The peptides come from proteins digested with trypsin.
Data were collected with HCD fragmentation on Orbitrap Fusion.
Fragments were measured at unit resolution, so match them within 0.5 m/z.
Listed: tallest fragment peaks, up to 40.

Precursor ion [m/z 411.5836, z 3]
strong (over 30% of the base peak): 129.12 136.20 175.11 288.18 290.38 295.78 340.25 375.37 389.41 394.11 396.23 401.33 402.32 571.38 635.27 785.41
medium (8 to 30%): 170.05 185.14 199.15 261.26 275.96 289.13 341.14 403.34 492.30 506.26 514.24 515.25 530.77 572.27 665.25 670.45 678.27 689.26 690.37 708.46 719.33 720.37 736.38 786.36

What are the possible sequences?
ATFKDVGLLLR
Match probability: 99%

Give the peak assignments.
| m/z | ion |
|---|---|
| 401.33 | y3 |
| 175.11 | y1 |
| 288.18 | y2 |
| 785.41 | y7 |
| 571.38 | y5 |
| 514.24 | y4 |
| 786.36 | y7 isotope |
| 572.27 | y5 isotope |
| 670.45 | y6 |
| 530.77 | y9²⁺ |
| 719.33 | b7 |

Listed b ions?
b7.

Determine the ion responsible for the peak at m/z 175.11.
The ion y1 gives the peak at m/z 175.11; it corresponds to the last residue (R), charge 1+.

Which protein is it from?
Structural maintenance of chromosomes protein 4 (smc4, P50532), residues 198 to 208; number of other genes with the same peptide: 3.

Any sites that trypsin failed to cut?
Cleavage was missed after K4, for a total of 1.